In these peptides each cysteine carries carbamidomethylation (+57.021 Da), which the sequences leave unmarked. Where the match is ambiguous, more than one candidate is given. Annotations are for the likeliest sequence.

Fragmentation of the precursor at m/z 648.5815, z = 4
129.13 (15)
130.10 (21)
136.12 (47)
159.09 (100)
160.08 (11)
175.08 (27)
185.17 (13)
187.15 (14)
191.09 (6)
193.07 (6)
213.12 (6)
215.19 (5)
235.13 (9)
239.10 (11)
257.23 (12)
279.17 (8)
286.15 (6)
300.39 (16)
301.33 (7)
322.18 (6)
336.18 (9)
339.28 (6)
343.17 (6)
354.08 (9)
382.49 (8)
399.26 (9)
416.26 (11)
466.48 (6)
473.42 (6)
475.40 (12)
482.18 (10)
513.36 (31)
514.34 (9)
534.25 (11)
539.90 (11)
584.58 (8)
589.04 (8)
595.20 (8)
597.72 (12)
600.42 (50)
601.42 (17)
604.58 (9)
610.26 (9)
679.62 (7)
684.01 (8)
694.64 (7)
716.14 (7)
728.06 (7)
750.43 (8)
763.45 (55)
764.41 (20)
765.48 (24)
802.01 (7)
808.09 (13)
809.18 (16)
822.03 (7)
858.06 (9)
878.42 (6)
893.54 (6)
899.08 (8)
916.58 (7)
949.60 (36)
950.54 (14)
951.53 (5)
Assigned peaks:
175.08  y1 +R
416.26  y3 +LK
513.36  y4 +P
257.23  y4^2+
600.42  y5 +S
763.45  y6 +Y
949.60  y7 +W
475.40  y7^2+
239.10  b2 +HT
354.08  b3 +D
482.18  b4 +Q
610.26  b5 +K
597.72  b10^2+
679.62  b11^2+ +Y
765.48  b13^2+ +DG
822.03  b14^2+ +L
286.15  y2-NH3
336.18  b3-H2O
589.04  b10-H2O^2+
136.12  Y immonium
159.09  W immonium
514.34  y4 13C
601.42  y5 13C
764.41  y6 13C
950.54  y7 13C
Match: HTDQKWGELVYDGLWYSPLKR
Reliability: 99%
Modifications: none; Elemental formula: C121H175N31O33; Theoretical neutral mass: 2590.2969 Da; Error: +0.0 ppm; Matched intensity: 62%; Cleavages seen: 13 of 20; Measured neutral mass: 2590.297 Da; Residues whose order the peaks leave open: H1-T2, W6-V10, D12-G13, L19-K20

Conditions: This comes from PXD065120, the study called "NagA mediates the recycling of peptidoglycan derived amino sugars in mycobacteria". Sample: Mycolicibacterium smegmatis. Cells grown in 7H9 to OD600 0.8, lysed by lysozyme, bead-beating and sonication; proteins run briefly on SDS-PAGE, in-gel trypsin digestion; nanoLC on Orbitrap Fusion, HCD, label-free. Experimental condition: material: whole cells; medium: Middlebrook 7H9; time: mid-exponential phase (OD600 0.8); genotype: wild type. Peptides were produced with trypsin as the protease. Recorded on Orbitrap Fusion. Fragment masses are of low resolution, good to about 0.5 m/z.